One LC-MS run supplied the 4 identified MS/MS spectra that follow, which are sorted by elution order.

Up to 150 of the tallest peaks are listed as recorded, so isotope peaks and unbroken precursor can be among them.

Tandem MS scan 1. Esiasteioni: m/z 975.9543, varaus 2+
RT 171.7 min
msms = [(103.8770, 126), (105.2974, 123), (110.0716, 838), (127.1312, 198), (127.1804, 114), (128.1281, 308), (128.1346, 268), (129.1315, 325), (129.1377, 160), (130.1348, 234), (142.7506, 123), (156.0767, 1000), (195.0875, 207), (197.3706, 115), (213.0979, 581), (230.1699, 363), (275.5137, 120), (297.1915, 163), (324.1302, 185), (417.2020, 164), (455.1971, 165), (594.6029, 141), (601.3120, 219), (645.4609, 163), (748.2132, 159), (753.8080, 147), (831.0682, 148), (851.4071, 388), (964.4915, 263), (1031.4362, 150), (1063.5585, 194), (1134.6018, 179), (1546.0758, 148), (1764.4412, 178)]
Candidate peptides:
1) [TMT6plex]-EGGQYSLVAAC[Methylthio]AAGGQGH (0.90)
Formula: C78[13C]4H128N23[15N]O27S2
Termini: one end was not made by the enzyme
Peak identities: Imm-H = 110.0716, reporter = 127.1312, reporter = 128.1281, reporter = 128.1346, reporter = 129.1315, reporter = 129.1377, reporter = 130.1348, y1 = 156.0767, y2-18 = 195.0875, y2 = 213.0979, tag ion = 230.1699, y3-17 = 324.1302, y5 = 455.1971, b4 = 601.3120, b6 = 851.4071, b7 = 964.4915, b8 = 1063.5585, b9 = 1134.6018

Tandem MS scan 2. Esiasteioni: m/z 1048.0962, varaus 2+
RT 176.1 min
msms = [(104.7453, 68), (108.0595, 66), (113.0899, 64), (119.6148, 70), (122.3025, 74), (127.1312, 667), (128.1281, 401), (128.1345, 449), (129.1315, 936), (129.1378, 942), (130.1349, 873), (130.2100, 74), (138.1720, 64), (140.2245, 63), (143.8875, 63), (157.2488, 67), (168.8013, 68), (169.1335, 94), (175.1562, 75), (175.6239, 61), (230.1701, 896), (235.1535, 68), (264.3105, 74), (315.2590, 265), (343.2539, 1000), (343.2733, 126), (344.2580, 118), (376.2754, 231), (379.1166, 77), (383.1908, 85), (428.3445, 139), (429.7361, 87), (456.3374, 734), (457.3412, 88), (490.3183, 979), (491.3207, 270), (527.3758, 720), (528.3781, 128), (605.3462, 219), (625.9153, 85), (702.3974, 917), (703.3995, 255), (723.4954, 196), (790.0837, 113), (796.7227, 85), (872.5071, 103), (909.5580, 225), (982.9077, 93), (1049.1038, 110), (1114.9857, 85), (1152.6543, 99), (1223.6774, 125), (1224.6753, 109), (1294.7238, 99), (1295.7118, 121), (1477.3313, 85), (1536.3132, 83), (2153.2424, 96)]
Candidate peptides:
1) [TMT6plex]-LIAPVADNEAAVPN[Deamidated]NK[TMT6plex] (0.99)
Formula: C87[13C]8H157N21[15N]2O29
Protein's organism: Oryctolagus cuniculus
Peak identities: reporter = 127.1312, reporter = 128.1281, reporter = 128.1345, reporter = 129.1315, reporter = 129.1378, reporter = 130.1349, tag ion = 230.1701, a1 = 315.2590, b1 = 343.2539, b1+i = 344.2580, y1 = 376.2754, internal PVAD = 383.1908, a2 = 428.3445, b2 = 456.3374, b2+i = 457.3412, y2 = 490.3183, y2+i = 491.3207, b3 = 527.3758, b3+i = 528.3781, y3 = 605.3462, y4 = 702.3974, y4+i = 703.3995, b5 = 723.4954, y6 = 872.5071, b7 = 909.5580, b9 = 1152.6543, b10 = 1223.6774, b10+i = 1224.6753, b11 = 1294.7238

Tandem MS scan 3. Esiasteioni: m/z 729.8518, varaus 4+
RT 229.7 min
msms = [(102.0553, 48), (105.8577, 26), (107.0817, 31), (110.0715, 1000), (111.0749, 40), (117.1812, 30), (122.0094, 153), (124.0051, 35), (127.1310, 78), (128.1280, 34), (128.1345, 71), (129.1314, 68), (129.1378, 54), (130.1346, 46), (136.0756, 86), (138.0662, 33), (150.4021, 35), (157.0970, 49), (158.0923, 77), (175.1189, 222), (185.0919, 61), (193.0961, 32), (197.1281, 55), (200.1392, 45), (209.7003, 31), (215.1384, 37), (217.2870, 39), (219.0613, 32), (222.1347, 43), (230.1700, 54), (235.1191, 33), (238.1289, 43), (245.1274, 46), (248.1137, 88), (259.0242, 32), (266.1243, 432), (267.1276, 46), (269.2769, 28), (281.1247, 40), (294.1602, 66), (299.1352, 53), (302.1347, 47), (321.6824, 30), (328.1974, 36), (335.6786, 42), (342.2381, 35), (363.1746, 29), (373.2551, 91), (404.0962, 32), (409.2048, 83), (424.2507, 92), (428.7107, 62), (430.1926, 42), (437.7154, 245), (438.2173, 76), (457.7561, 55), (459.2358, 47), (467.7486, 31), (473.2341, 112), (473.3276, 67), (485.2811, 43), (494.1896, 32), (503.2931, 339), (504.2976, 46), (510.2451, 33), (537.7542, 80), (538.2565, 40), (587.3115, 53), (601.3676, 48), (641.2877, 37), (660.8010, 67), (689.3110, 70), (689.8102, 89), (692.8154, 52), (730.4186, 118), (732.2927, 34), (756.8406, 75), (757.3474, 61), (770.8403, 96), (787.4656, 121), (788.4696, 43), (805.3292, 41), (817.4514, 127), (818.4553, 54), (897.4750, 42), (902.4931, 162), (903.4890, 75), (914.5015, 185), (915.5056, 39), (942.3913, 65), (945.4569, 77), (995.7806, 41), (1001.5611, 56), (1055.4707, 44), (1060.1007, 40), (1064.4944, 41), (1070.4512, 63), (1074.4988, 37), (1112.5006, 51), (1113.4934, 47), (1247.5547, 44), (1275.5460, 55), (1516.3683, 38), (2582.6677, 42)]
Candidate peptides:
1) AGHPFMWNEHLGYVLTC[Methylthio]PSNLGTGLR (0.90)
Formula: C130H194N36O35S3
Protein's organism: Oryctolagus cuniculus
Peak identities: Imm-E = 102.0553, Imm-H = 110.0715, Imm-H+i = 111.0749, reporter = 127.1310, reporter = 128.1280, reporter = 128.1345, reporter = 129.1314, reporter = 129.1378, reporter = 130.1346, Imm-Y = 136.0756, internal PS-28 = 157.0970, y1-17 = 158.0923, y1 = 175.1189, internal PS = 185.0919, internal LT-18 = 197.1281, internal LT = 215.1384, internal HP = 235.1191, a3 = 238.1289, internal PF = 245.1274, b3-18 = 248.1137, b3 = 266.1243, b3+i = 267.1276, internal PSN-18 = 281.1247, internal PSN = 299.1352, y3-17 = 328.1974, b4 = 363.1746, y9(2+) = 457.7561, y5-18 = 485.2811, y5 = 503.2931, y5+i = 504.2976, b5 = 510.2451, b6 = 641.2877, b11(2+) = 660.8010, b12(2+) = 689.3110, b12(2+)+i = 689.8102, b13(2+) = 770.8403, internal PFMWNE = 805.3292, y8 = 817.4514, y8+i = 818.4553, y9-17 = 897.4750, y9 = 914.5015, y9+i = 915.5056, b9 = 1070.4512

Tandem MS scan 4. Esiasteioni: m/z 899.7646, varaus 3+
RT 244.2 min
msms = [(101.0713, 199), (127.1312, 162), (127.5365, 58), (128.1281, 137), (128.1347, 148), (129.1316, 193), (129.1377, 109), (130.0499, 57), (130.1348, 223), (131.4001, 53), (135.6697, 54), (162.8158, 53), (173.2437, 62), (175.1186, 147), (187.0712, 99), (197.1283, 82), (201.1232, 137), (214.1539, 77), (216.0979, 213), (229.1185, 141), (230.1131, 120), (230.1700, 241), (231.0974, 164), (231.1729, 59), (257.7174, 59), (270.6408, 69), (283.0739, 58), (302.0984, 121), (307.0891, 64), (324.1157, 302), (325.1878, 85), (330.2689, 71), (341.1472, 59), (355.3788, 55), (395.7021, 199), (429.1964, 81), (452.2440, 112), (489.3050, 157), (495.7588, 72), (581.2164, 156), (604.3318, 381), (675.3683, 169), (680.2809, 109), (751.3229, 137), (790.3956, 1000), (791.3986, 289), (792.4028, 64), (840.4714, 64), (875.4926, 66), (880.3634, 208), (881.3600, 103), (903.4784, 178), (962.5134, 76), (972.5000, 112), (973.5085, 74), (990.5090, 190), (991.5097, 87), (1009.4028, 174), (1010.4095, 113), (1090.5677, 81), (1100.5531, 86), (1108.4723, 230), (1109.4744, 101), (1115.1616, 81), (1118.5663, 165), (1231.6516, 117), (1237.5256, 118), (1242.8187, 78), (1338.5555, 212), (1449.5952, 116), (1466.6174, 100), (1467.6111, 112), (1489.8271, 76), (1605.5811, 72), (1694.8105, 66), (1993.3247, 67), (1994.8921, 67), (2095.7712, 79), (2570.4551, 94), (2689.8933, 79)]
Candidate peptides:
1) K[TMT6plex]MDADLSQLQTEVEEAVQEC[Methylthio]R (0.99)
Formula: C107[13C]4H186N29[15N]O41S3
Protein's organism: Oryctolagus cuniculus
Peak identities: Imm-Q = 101.0713, reporter = 127.1312, reporter = 128.1281, reporter = 128.1347, reporter = 129.1316, reporter = 129.1377, reporter = 130.1348, y1 = 175.1186, internal DA = 187.0712, internal LS = 201.1232, internal SQ = 216.0979, internal DL = 229.1185, internal QT = 230.1131, tag ion = 230.1700, internal TE = 231.0974, tag ion+i = 231.1729, internal DAD = 302.0984, y2-17 = 307.0891, y2 = 324.1157, a1 = 330.2689, b5(2+) = 395.7021, internal VEEA = 429.1964, b6(2+) = 452.2440, b2 = 489.3050, b7(2+) = 495.7588, y4 = 581.2164, b3 = 604.3318, b4 = 675.3683, y5 = 680.2809, y6 = 751.3229, b5 = 790.3956, b5+i = 791.3986, b5+2i = 792.4028, y7 = 880.3634, y7+i = 881.3600, b6 = 903.4784, a7 = 962.5134, b7-18 = 972.5000, b7-18+i = 973.5085, b7 = 990.5090, b7+i = 991.5097, y8 = 1009.4028, y8+i = 1010.4095, a8 = 1090.5677, b8-18 = 1100.5531, y9 = 1108.4723, y9+i = 1109.4744, b8 = 1118.5663, b9 = 1231.6516, y10 = 1237.5256, y11 = 1338.5555, y12-17 = 1449.5952, y12 = 1466.6174, y12+i = 1467.6111

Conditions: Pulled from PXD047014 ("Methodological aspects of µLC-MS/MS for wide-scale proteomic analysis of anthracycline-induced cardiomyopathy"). This sample is of Oryctolagus cuniculus origin. The proteins were cleaved with trypsin. The instrument was Q Exactive, and the fragmentation method was HCD.